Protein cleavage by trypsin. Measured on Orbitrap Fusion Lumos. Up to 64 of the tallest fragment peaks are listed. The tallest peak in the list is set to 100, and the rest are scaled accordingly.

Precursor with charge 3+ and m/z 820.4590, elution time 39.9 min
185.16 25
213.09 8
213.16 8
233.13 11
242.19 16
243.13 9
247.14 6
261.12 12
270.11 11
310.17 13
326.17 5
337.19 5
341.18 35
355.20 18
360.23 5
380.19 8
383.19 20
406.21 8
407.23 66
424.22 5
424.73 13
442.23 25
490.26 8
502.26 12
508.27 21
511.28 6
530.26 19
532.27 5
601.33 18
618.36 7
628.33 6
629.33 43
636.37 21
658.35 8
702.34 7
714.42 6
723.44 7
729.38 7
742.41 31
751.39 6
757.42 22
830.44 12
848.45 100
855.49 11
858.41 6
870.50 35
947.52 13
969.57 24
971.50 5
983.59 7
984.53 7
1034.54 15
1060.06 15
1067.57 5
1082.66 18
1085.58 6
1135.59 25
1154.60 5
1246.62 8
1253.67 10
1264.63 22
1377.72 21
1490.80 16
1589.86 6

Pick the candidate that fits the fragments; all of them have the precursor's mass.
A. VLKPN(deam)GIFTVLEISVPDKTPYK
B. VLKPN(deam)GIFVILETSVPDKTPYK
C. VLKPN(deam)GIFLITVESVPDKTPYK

Pick B, VLKPN(deam)GIFVILETSVPDKTPYK.

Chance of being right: 0.90
What each peak is: 848.45: y7, 407.23: y3, 629.33: int. PN(deam)GIFV, 870.50: b8, 341.18: int. KPN(deam), 442.23: int. PDKT, 185.16: a2, 1135.59: y10, 969.57: b9, 1264.63: y11, 508.27: y4, 1377.72: y12, 636.37: y5, 383.19: int. PN(deam)GI, 530.26: int. PN(deam)GIF, 1082.66: b10, 242.19: int. LK, 1490.80: y13, 1034.54: y9, 1060.06: y19^2+, 310.17: y2, 947.52: y8, 424.73: y7^2+, 261.12: int. PY, 830.44: y7-H2O, 233.13: int. PY-CO, 270.11: int. PN(deam)G, 243.13: int. LE, 213.16: b2, 213.09: int. PN(deam), 1246.62: y11-H2O, 490.26: y4-H2O, 702.34: int. PDKTPY, 723.44: b7, 618.36: y5-H2O, 1589.86: y14, 751.39: y6, 247.14: int. FV, 360.23: int. IFV